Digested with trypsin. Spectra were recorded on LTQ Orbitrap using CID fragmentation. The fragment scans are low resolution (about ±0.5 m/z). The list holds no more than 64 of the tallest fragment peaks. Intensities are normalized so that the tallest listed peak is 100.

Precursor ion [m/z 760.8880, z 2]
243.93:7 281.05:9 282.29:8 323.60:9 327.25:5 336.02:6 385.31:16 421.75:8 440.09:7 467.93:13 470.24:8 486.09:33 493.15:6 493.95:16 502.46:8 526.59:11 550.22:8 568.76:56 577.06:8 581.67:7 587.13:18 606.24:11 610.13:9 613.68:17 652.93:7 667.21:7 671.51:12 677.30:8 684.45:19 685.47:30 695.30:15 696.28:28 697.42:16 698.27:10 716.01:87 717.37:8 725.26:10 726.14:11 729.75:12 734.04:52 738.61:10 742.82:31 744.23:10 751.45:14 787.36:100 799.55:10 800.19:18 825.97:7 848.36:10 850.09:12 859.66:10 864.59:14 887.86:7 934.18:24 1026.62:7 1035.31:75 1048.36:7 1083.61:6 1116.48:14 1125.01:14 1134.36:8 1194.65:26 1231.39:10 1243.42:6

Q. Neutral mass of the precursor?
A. That works out to 1519.761 Da: (m/z − 1.00728) × 2.

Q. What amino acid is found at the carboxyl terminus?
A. R (arginine).

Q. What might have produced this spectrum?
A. SADLVTFPLSAEDR (confidence 99%)

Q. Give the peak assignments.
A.
- 577.06: y5
- 787.36: y7
- 934.18: y8
- 1035.31: y9
- 1134.36: y10
- 717.37: y13++
- 486.09: b5
- 587.13: b6
- 734.04: b7
- 1231.39: b12
- 1116.48: y10-H2O
- 467.93: b5-H2O or y8++

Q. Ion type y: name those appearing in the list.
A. y5, y7, y8, y9, y10 and y13.

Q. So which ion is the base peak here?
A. m/z 787.36 represents y7, namely the last 7 residues (PLSAEDR), charge 1+.

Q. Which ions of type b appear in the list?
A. b5, b6, b7 and b12.